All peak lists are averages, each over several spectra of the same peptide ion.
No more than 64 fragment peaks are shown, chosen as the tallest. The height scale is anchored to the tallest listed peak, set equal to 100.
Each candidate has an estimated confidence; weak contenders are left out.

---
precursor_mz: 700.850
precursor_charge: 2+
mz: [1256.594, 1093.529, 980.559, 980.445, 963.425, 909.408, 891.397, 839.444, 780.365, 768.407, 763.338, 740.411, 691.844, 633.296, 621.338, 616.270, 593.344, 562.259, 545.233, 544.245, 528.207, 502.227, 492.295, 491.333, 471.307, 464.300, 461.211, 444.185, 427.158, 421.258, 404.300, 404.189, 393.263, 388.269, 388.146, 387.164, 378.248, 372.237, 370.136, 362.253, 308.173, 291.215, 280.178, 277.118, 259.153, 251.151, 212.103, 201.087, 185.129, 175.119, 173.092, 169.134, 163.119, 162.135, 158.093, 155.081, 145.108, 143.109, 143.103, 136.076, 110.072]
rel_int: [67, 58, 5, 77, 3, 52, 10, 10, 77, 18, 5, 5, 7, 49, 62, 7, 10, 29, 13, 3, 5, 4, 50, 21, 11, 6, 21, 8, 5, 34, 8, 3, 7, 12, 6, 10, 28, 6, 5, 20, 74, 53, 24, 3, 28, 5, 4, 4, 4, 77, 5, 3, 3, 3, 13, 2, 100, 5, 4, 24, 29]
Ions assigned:
175.119	y1 +R
404.189	y3 +ND
461.211	y4 +G
562.259	y5 +T
633.296	y6 +A
780.365	y7 +F
909.408	y8 +E
980.445	y9 +A
1093.529	y10 +L
308.173	b1 +(itraq4)-Y
421.258	b2 +L
492.295	b3 +A
621.338	b4 +E
768.407	b5 +F
839.444	b6 +A
158.093	y1-NH3
387.164	y3-NH3
444.185	y4-NH3
544.245	y5-H2O
545.233	y5-NH3
616.270	y6-NH3
763.338	y7-NH3
891.397	y8-H2O
963.425	y9-NH3
280.178	a1
393.263	a2
464.300	a3
593.344	a4
740.411	a5
691.844	parent-H2O^2
155.081	int(AT-H2O)
173.092	int(AT)
185.129	int(LA)
201.087	int(AE)
277.118	int(EF)
388.146	int(TGND)
136.076	imm. Y
145.108	intact tag
Assignment: (itraq4)-YLAEFATGNDR (0.99)
Modifications: an iTRAQ 4-plex tag on the N-terminus | Molecular formula: C59[13C]3H93N16[15N]O20 | Backbone bonds with an ion: 9 of 10

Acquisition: Organism: Plasmodium falciparum. Tandem mass spectra were obtained by HCD.